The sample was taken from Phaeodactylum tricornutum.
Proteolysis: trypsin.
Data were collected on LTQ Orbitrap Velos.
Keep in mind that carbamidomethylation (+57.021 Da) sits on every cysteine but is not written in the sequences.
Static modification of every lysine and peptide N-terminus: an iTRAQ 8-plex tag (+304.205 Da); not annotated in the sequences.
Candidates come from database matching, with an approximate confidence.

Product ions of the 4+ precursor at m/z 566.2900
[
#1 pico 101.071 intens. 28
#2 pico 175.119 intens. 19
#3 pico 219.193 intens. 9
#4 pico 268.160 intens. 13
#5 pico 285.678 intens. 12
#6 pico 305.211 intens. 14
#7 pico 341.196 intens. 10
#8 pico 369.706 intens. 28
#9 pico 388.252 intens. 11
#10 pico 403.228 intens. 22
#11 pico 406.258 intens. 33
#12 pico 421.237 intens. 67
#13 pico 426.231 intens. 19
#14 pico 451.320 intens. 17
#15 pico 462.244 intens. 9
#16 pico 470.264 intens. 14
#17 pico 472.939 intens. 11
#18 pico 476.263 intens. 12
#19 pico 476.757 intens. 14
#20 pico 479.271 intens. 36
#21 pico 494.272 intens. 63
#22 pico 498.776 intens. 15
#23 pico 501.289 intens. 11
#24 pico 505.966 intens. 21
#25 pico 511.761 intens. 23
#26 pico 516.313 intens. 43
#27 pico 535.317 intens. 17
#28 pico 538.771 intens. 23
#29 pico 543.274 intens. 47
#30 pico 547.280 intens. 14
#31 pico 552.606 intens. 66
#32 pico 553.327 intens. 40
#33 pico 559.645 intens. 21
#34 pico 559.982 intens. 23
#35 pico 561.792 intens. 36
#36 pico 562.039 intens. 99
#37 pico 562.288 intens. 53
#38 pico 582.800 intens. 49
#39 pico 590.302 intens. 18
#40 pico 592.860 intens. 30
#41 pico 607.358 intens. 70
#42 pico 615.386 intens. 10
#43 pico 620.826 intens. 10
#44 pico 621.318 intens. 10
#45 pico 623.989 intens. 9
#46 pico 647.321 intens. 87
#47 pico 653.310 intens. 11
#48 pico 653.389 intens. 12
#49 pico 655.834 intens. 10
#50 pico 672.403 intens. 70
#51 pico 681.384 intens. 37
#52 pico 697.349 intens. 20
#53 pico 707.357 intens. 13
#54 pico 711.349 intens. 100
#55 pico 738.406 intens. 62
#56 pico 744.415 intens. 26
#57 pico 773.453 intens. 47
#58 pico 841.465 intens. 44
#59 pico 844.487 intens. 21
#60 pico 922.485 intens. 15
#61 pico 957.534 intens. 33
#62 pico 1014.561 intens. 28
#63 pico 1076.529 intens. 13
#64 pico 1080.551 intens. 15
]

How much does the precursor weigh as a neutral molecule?
The expression (m/z − 1.00728) × 4 evaluates to 2261.131 Da.

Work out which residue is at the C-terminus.
It is arginine (R).

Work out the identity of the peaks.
{"y1 +R": 175.119, "y4 +TAF": 494.272, "y5 +L": 607.358, "y6 +H": 744.415, "y7 +P": 841.465, "y7^2+": 421.237, "y11^2+": 620.826, "b6^2+": 511.761, "b7^2+ +A": 547.280, "b8^2+ +A": 582.800, "b9^2+ +E": 647.321, "b10^2+ +Q": 711.349, "b12^3+ +PH": 552.606, "b13^3+ +L": 590.302, "b14^3+ +T": 623.989, "y4-H2O": 476.263, "y8-NH3^2+": 476.757, "y9-H2O": 1080.551, "b7-NH3": 1076.529, "b7-NH3^2+": 538.771, "prec-H2O^4+": 561.792, "prec-NH3^4+": 562.039, "immonium Q": 101.071, "intact tag": 305.211, "prec-NH3^4+ isotope": 562.288}

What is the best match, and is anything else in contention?
SFPRDDAAEQPHLTAFR
How sure: high, 99%

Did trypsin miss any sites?
Missed sites: 1, after R4.

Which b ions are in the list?
b6, b7, b8, b9, b10, b12, b13 and b14.